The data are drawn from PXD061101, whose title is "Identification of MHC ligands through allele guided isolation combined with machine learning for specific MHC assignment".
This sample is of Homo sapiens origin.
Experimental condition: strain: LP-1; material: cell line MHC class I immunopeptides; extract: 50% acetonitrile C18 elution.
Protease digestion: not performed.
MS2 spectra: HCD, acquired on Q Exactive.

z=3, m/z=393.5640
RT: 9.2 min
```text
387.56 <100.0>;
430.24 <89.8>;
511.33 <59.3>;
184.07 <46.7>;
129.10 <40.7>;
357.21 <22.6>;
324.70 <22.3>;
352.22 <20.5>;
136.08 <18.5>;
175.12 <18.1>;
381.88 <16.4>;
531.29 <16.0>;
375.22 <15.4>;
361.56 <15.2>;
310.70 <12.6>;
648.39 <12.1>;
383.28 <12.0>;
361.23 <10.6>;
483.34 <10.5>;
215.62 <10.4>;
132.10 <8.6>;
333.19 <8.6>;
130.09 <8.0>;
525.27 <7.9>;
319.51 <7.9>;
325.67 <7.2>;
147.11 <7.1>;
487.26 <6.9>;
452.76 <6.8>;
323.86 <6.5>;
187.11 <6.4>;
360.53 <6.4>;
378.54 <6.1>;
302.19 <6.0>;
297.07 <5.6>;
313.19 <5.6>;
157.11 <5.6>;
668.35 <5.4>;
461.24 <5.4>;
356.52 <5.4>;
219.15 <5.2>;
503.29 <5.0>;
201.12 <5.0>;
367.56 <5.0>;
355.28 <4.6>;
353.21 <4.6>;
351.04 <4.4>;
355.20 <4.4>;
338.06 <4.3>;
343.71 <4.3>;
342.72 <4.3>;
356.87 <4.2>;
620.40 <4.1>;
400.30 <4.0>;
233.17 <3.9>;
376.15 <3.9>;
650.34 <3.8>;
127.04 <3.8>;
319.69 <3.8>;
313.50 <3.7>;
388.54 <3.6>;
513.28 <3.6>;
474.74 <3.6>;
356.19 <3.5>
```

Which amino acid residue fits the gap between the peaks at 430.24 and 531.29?
The match is threonine (T): gap 101.05, residue mass 101.05.

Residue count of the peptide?
Length: 10 residues.

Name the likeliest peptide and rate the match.
RLLQHTPSAR, firm, 99%

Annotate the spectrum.
387.56 precursor-H2O+++, 430.24 y4+, 511.33 b4+, 324.70 b5++, 175.12 y1+, 531.29 y5+, 375.22 b6++, 648.39 b5+, 383.28 b3+, 483.34 a4+, 215.62 y4++, 333.19 y3+, 325.67 y6-H2O++, 157.11 y1-H2O+, 668.35 y6+, 355.28 a3+, 620.40 a5+, 650.34 y6-H2O+, 513.28 y5-H2O+